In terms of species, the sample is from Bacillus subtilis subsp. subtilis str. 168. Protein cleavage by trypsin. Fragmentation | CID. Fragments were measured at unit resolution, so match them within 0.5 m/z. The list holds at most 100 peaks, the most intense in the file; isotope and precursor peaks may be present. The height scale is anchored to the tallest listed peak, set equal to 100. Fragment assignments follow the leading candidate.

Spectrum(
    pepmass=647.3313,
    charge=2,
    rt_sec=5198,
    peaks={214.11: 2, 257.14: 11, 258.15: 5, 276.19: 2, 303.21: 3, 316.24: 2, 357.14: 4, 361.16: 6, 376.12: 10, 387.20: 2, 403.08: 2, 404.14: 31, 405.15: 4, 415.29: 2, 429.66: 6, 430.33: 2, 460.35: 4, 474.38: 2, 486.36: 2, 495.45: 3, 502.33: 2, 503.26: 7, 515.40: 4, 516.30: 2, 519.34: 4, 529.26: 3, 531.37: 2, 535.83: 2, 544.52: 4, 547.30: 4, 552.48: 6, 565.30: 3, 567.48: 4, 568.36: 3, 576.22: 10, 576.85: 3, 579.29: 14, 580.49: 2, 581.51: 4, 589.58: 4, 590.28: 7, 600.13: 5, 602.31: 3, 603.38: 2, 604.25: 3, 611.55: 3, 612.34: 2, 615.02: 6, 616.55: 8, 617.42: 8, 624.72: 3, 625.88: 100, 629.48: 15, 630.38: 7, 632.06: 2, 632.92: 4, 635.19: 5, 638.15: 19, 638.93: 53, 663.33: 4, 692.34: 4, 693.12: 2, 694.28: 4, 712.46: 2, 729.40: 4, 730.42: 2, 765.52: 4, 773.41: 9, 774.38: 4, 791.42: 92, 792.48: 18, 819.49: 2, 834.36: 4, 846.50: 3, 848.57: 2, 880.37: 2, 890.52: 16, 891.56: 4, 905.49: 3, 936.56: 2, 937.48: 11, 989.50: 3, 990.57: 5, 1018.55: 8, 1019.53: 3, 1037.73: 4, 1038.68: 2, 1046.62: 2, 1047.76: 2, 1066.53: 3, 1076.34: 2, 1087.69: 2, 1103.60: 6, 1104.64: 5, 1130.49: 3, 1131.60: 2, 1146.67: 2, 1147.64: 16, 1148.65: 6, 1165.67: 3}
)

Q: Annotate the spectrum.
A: 257.14 (b2); 276.19 (y2); 376.12 (a3); 387.20 (b3-NH3); 404.14 (b3); 503.26 (b4); 576.22 (y9²⁺); 579.29 (y4); 638.15 (precursor-H2O²⁺); 694.28 (y5); 773.41 (y6-H2O); 791.42 (y6); 792.48 (y6 13C); 890.52 (y7); 891.56 (y7 13C); 990.57 (a8); 1018.55 (b8); 1130.49 (b9-NH3); 1131.60 (b9-NH3 13C); 1147.64 (b9); 1148.65 (b9 13C)

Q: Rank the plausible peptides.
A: (carb)-VNFVPDRFEK - strong

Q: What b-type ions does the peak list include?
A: b2, b3, b4, b8 and b9.